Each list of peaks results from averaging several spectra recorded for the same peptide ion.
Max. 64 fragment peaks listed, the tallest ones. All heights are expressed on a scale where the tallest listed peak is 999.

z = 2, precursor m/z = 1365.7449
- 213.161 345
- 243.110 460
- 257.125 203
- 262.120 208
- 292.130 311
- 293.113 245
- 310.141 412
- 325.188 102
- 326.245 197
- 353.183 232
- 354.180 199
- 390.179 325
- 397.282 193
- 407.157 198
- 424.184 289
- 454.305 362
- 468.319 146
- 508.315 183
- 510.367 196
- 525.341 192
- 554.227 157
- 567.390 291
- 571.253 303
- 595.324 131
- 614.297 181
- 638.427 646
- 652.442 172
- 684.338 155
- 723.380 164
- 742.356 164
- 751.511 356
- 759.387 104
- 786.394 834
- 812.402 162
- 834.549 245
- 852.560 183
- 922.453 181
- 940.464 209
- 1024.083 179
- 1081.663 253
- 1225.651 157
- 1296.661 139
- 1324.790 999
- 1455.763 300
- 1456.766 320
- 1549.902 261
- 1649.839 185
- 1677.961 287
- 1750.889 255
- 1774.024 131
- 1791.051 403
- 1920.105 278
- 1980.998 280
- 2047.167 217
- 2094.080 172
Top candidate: VLLQLALTQTKDPQQIQQIFNQY
Conf.: very high
Chemical formula: C124H200N32O37
Calculated mass: 2729.4752 Da
Explained intensity: 70%
Backbone bonds with an ion: 18 of 22
From protein: L-asparaginase 2 (ansB, P00805)
Protein's organism: Escherichia coli
Ion assignments: 310.141 (y2); 424.184 (y3); 571.253 (y4); 684.338 (y5); 812.402 (y6); 940.464 (y7); 1649.839 (y13); 1750.889 (y14); 213.161 (b2); 326.245 (b3); 454.305 (b4); 567.390 (b5); 638.427 (b6); 751.511 (b7); 852.560 (b8); 1081.663 (b10); 1324.790 (b12); 1549.902 (b14); 1677.961 (b15); 1791.051 (b16); 2047.167 (b18); 1024.083 (b18^2+); 292.130 (y2-18); 293.113 (y2-17); 407.157 (y3-17); 554.227 (y4-17); 834.549 (b8-18); 1774.024 (b16-17); 243.110 (internal NQ); 257.125 (internal QQ); 262.120 (internal FN); 354.180 (internal PQQ); 390.179 (internal FNQ); 468.319 (internal LLQL); 595.324 (internal PQQIQ); 723.380 (internal PQQIQQ)

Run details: Sample origin: Escherichia coli. MS2 fragmentation method: HCD.